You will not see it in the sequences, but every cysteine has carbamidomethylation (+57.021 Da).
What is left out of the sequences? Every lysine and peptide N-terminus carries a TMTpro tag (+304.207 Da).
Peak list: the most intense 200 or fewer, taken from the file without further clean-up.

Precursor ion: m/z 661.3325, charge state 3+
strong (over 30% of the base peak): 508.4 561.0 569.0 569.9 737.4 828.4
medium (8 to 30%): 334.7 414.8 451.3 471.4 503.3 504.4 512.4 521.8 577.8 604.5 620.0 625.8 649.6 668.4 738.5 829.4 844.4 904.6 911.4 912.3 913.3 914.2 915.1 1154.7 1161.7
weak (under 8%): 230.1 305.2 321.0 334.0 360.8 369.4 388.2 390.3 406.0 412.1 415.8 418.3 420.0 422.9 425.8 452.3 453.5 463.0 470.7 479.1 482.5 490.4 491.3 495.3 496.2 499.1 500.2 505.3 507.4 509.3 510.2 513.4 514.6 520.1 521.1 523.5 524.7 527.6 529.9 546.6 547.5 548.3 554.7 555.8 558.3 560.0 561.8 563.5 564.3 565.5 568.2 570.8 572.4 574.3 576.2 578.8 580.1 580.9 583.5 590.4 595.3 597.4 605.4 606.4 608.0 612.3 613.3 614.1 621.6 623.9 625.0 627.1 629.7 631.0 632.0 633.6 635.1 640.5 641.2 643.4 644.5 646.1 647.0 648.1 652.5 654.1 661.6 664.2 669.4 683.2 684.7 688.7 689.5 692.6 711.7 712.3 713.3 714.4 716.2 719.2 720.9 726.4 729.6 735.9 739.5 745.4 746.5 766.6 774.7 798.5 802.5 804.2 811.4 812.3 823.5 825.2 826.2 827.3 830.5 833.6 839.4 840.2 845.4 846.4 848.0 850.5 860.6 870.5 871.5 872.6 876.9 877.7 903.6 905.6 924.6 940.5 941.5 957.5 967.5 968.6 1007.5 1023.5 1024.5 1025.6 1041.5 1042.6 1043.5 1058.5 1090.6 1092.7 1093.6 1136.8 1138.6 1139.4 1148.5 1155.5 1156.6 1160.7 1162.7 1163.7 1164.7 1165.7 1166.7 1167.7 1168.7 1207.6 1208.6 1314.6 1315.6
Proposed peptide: NCM(ox)LTTICCGK 0.99
PTMs: oxidation on M3
Formula: C68[13C]14H142N18[15N]4O25S4
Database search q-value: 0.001
Source protein: Rhodopsin (RHO, P08100)
Protein positions: 315-325
Measured neutral mass: 1980.976 Da
Residues the ladder does not order: N1-L4
Assignments: 569.0 = b7-H2O(2+), 828.4 = y4, 508.4 = y2, 577.8 = b7(2+), 414.8 = y4(2+), 451.3 = y1, 512.4 = b6-H2O(2+), 668.4 = y3, 829.4 = y4+i, 1154.7 = b7, 620.0 = y8-H2O(2+), 471.4 = y5(2+), 521.8 = y6(2+), 334.7 = y3(2+), 509.3 = y2+i, 940.5 = b5, 1155.5 = b7+i, 1041.5 = b6, 669.4 = y3+i, 452.3 = y1+i, 839.4 = b4

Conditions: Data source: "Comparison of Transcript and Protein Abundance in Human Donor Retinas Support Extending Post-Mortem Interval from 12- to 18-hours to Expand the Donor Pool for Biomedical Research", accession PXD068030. Sample from Homo sapiens. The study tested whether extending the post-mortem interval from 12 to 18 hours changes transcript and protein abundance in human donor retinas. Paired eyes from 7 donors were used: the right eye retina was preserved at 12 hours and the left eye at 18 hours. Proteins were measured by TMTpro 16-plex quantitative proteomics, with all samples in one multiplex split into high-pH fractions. Recorded for this sample: material: retina (macular punch inferior to fovea); mixed in multiplex: post-mortem interval 12 h and 18 h, 7 donors; fraction: high pH fraction 31% acetonitrile. Digestion was done with trypsin. Measured on Orbitrap Eclipse (CID). The fragment scans are low resolution (about ±0.5 m/z).